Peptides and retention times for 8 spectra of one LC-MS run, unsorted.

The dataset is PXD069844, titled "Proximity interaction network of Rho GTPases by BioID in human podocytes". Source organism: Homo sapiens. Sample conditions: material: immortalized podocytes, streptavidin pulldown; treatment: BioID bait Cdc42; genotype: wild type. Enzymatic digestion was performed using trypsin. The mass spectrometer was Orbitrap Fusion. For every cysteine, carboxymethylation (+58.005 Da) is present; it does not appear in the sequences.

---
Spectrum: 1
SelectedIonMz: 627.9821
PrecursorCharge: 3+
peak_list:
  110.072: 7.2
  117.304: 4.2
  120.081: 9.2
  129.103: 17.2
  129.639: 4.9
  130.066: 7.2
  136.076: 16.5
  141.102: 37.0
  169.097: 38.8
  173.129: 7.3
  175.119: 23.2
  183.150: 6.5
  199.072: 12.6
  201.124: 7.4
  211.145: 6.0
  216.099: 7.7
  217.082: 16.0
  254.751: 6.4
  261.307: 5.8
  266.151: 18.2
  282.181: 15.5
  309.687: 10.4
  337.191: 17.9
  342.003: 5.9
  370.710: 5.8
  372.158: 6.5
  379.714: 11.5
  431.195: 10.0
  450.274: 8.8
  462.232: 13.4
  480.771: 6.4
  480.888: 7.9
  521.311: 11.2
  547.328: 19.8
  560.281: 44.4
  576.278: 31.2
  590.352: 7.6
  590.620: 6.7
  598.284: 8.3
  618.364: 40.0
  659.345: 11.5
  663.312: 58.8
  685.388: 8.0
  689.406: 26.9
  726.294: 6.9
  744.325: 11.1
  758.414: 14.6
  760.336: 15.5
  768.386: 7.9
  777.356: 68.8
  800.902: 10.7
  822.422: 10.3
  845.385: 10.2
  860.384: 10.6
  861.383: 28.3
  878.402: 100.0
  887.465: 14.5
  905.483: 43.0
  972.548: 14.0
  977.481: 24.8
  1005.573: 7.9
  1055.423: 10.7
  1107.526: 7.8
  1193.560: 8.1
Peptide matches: {"APPAPLAASEVTNSNSAER": 0.98}
Interpreted peaks: {"878.402": "y8", "777.356": "y7", "663.312": "y6", "905.483": "b10", "618.364": "b7", "169.097": "b2", "141.102": "a2", "576.278": "y5", "861.383": "y8-NH3", "689.406": "b8", "977.481": "y9", "175.119": "y1", "547.328": "b6", "266.151": "b3", "337.191": "b4", "217.082": "internal-SE", "282.181": "internal-APL", "760.336": "y7-NH3", "758.414": "b9-H2O", "887.465": "b10-H2O", "462.232": "y4", "199.072": "internal-SE-H2O", "521.311": "internal-PAPLAA", "860.384": "y8-H2O", "431.195": "y8-NH3++", "450.274": "internal-PAPLA", "1193.560": "y11", "216.099": "internal-TN", "201.124": "internal-VT", "173.129": "internal-VT-CO", "183.150": "internal-PL-CO", "211.145": "internal-PL"}
Recorded at 70.4 min

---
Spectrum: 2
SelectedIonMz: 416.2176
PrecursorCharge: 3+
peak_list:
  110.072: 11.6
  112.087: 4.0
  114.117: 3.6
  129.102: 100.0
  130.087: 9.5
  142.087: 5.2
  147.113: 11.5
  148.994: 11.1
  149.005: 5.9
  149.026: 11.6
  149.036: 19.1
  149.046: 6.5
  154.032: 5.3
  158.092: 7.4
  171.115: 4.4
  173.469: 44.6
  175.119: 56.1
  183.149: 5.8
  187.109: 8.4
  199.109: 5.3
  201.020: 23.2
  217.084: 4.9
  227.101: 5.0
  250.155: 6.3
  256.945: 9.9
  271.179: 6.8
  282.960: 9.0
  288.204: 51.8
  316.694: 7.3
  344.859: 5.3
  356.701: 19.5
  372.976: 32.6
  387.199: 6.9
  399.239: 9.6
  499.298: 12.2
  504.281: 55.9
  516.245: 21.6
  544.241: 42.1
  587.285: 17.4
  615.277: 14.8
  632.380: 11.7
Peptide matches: {"REEEAKSELR": 0.99}
Interpreted peaks: {"175.119": "y1", "504.281": "y4", "288.204": "y2", "544.241": "b4", "516.245": "a4", "587.285": "a5", "615.277": "b5", "632.380": "y5", "399.239": "y3-H2O", "158.092": "y1-NH3", "316.694": "y5++", "387.199": "a3", "271.179": "y2-NH3", "112.087": "immonium R-NH3"}
Recorded at 21.8 min

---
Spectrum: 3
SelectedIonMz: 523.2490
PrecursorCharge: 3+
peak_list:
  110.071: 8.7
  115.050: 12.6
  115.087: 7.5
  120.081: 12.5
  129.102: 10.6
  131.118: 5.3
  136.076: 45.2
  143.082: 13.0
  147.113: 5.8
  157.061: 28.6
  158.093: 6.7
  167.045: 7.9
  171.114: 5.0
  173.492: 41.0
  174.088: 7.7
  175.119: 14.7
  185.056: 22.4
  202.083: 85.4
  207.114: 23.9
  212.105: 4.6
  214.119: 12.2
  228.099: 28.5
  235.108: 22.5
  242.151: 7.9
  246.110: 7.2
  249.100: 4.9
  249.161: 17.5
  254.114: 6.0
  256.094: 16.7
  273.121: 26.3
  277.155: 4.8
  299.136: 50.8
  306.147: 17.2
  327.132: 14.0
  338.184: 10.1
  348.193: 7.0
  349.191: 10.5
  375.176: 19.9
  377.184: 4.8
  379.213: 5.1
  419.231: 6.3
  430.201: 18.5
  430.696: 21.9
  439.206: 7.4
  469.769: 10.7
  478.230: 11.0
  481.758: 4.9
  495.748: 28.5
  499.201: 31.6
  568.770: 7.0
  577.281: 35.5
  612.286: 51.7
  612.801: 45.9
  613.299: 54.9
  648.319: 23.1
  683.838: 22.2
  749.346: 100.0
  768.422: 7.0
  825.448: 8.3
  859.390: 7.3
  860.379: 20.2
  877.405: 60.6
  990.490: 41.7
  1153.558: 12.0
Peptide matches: {"SNAAAYLQHLCYR": 0.99}
Interpreted peaks: {"749.346": "y5", "202.083": "b2", "877.405": "y6", "613.299": "y9++ isotope", "612.286": "y4", "612.801": "y9++", "136.076": "immonium Y", "990.490": "y7", "577.281": "y8++", "499.201": "y3", "495.748": "y7++", "273.121": "b3", "207.114": "internal-AY-CO", "648.319": "y10++", "235.108": "internal-AY", "185.056": "b2-NH3", "683.838": "y11++", "430.696": "y6-NH3++", "860.379": "y6-NH3", "375.176": "y5++", "249.161": "internal-YL-CO", "306.147": "internal-AAY", "256.094": "b3-NH3", "175.119": "y1", "327.132": "b4-NH3", "143.082": "internal-AA", "214.119": "internal-AAA", "1153.558": "y8", "338.184": "y2", "110.071": "immonium H", "242.151": "internal-LQ", "174.088": "a2", "115.087": "internal-AA-CO", "439.206": "y6++", "568.770": "y8-NH3++", "348.193": "internal-AYL", "158.093": "y1-NH3", "419.231": "internal-AAYL", "379.213": "internal-LQH", "377.184": "internal-AAAY", "277.155": "internal-YL"}
Recorded at 87.8 min

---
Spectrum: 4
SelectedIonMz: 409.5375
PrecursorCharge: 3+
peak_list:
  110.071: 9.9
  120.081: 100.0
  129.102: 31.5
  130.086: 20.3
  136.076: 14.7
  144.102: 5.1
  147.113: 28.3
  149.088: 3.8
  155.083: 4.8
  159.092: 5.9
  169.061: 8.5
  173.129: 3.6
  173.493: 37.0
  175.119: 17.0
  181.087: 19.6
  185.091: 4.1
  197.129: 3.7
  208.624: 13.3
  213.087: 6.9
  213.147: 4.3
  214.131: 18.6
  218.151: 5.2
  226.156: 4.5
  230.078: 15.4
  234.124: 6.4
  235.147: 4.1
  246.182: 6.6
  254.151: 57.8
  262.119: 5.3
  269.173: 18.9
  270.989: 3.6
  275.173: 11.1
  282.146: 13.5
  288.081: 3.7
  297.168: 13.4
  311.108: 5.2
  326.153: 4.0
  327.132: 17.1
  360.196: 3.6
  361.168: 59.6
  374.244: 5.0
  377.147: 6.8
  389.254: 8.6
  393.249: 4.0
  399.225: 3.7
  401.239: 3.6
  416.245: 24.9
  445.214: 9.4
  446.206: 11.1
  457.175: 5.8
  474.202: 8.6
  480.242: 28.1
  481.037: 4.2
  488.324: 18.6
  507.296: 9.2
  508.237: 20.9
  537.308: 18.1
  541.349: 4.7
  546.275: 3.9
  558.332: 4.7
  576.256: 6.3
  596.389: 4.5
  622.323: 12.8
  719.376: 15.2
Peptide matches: {"RGM[Oxidation]FPDNFVK": 0.99}
Interpreted peaks: {"120.081": "immonium F", "361.168": "b3", "254.151": "y4++", "129.102": "y1-H2O", "147.113": "y1", "480.242": "a4", "508.237": "b4", "130.086": "y1-NH3", "181.087": "b3++", "214.131": "b2", "327.132": "internal-PDN", "230.078": "internal-DN", "719.376": "y6", "297.168": "b3-CH4SO", "622.323": "y5", "507.296": "y4", "474.202": "internal-FPDN", "213.087": "internal-PD", "377.147": "internal-DNF", "246.182": "y2", "234.124": "internal-NF-CO", "262.119": "internal-NF", "185.091": "internal-PD-CO", "393.249": "y3", "197.129": "y3++", "360.196": "y6++"}
Recorded at 65.9 min

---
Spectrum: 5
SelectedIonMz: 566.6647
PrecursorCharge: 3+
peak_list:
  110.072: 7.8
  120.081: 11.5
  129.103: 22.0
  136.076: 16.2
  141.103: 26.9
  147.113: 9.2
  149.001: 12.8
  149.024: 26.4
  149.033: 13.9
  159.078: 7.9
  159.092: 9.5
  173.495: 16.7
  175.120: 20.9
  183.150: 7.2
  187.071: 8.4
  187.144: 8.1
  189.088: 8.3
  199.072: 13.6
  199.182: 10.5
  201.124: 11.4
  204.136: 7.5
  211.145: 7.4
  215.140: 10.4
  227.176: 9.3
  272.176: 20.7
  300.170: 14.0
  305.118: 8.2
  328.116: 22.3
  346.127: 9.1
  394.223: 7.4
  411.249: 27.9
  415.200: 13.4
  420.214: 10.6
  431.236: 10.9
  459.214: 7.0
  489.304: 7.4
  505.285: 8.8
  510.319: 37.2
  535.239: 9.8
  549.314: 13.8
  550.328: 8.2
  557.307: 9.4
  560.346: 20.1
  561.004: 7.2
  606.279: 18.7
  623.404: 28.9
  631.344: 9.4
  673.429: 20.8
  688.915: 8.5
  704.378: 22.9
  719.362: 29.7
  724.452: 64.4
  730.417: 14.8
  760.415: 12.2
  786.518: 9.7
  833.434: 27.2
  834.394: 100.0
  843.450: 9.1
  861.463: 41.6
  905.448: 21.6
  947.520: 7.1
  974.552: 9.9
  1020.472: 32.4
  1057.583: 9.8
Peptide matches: {"[Gln->pyro-Glu]-QPLARPNTLTLVHVR": 0.99}
Interpreted peaks: {"724.452": "y6", "861.463": "b8", "510.319": "y4", "623.404": "y5", "411.249": "y3", "175.120": "y1", "549.314": "b5", "760.415": "b7", "431.236": "b8++", "974.552": "b9", "1057.583": "b10-H2O", "843.450": "b8-H2O", "688.915": "y12++", "110.072": "immonium H", "394.223": "y3-NH3"}
Recorded at 90.3 min

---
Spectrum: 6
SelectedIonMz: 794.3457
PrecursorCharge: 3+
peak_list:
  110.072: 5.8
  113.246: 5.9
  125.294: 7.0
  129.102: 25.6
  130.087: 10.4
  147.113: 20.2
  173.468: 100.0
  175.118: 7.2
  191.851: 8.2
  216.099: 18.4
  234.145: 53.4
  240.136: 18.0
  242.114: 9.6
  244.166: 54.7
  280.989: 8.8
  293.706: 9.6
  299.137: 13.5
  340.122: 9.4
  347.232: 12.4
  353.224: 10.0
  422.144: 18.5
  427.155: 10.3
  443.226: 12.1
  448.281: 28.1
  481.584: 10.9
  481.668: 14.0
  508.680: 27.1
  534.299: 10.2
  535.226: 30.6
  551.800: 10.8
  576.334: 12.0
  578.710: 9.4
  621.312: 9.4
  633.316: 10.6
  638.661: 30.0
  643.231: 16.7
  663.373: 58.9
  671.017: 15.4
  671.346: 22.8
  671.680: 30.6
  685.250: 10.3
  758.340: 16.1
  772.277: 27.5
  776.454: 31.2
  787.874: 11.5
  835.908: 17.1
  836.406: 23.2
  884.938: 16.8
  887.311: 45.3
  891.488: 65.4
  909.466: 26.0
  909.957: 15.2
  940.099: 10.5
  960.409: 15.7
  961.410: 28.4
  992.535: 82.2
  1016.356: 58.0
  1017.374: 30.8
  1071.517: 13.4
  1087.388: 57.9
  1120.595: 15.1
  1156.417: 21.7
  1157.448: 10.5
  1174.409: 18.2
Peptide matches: {"DSHSSEEDEASSQTDLSQTISK": 0.99}
Interpreted peaks: {"992.535": "y9", "891.488": "y8", "663.373": "y6", "1016.356": "b9", "1087.388": "b10", "234.145": "y2", "887.311": "b8", "776.454": "y7", "448.281": "y4", "772.277": "b7", "508.680": "b9++", "129.102": "y1-H2O", "1156.417": "b11-H2O", "147.113": "y1", "216.099": "internal-SQ", "1174.409": "b11", "643.231": "b6", "1120.595": "y10", "347.232": "y3", "576.334": "y5", "551.800": "y10-H2O++", "130.087": "y1-NH3", "427.155": "b4", "340.122": "b3", "578.710": "b11-H2O++", "110.072": "immonium H"}
Recorded at 66.3 min

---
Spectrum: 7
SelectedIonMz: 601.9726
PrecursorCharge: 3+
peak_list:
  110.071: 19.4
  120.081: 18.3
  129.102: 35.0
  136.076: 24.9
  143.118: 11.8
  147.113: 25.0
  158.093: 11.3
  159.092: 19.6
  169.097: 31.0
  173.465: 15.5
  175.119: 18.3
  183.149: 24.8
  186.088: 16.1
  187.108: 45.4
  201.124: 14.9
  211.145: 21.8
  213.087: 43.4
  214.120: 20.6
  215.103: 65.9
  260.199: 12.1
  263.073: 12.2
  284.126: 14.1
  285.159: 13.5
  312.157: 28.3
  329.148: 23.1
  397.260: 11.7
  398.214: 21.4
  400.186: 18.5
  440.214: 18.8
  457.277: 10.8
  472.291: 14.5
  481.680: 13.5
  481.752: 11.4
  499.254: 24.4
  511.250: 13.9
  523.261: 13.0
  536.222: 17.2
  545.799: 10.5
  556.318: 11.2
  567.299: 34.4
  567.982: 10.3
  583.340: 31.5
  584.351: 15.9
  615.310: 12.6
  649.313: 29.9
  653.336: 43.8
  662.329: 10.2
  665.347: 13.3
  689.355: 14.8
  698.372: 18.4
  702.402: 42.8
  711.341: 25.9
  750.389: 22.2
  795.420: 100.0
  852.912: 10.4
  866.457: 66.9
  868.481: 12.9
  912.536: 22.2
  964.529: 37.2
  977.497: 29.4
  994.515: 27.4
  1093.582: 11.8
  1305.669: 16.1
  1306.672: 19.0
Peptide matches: {"VDVNAPDVQAPDWHLK": 0.99}
Interpreted peaks: {"795.420": "y6", "866.457": "y7", "215.103": "b2", "187.108": "a2", "653.336": "y11++", "213.087": "internal-PD", "129.102": "y1-H2O", "583.340": "y4", "169.097": "internal-AP", "649.313": "internal-PDWHL", "977.497": "y8-NH3", "312.157": "internal-PDV", "994.515": "y8", "711.341": "b7", "147.113": "y1", "499.254": "b5", "329.148": "internal-DVN", "398.214": "y6++", "214.120": "internal-VN", "159.092": "immonium W", "110.071": "immonium H", "1306.672": "y11 isotope", "440.214": "internal-PDVQ", "400.186": "internal-DVNA", "698.372": "y5", "1305.669": "y11", "186.088": "internal-NA", "284.126": "internal-APD", "511.250": "internal-PDVQA", "285.159": "internal-VNA", "260.199": "y2", "1093.582": "y9", "397.260": "y3", "158.093": "internal-NA-CO"}
Recorded at 94.8 min

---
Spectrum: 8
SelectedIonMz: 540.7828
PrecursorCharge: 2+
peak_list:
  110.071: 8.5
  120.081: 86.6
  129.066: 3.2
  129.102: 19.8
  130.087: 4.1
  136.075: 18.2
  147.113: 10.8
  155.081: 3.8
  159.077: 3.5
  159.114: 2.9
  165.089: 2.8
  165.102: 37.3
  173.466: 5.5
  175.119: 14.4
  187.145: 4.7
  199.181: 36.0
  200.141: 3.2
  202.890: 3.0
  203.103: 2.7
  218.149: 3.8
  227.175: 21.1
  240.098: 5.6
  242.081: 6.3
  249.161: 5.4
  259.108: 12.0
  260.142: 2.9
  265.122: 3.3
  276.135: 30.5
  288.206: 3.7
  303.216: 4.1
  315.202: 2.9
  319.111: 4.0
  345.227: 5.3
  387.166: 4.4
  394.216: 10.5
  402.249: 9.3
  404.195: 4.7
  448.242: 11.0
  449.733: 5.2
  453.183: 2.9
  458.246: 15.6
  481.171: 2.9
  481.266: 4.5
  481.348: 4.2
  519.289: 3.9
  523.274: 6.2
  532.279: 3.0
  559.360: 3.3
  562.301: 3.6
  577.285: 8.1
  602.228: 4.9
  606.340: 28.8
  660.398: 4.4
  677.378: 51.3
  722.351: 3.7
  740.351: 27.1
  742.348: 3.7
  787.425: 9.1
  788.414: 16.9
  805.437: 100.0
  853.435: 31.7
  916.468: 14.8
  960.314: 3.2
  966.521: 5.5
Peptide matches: {"FQQAGFNLR": 0.99}
Interpreted peaks: {"805.437": "y7", "120.081": "immonium F", "677.378": "y6", "276.135": "b2", "606.340": "y5", "788.414": "y7-NH3", "916.468": "y8-NH3", "175.119": "y1", "259.108": "b2-NH3", "402.249": "y3", "404.195": "b3", "387.166": "b3-NH3", "288.206": "y2", "129.066": "internal-AG"}
Further peaks fit a co-eluting peptide: LLIYETEAK [z=2] - y1 147.113, y2 218.149, b2 227.175, y4 448.242, y5 577.285, y6 740.351, y7 853.435, y8 966.521
Recorded at 75.0 min